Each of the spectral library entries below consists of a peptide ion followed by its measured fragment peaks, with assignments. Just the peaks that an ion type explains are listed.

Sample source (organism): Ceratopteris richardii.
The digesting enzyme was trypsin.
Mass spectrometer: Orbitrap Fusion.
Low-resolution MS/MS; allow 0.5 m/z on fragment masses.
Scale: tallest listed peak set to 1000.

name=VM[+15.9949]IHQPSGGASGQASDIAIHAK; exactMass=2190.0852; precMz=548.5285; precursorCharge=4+
# ProductMz	RelativeIntensity	annotation
405.11	80	b7²⁺
523.01	98	y17³⁺
539.06	1000	y5
625.38	88	b5
634.82	106	y13²⁺
649.26	314	y20³⁺
691.73	186	y15²⁺
783.94	110	y17²⁺
854.40	70	y8
Reliability: 99%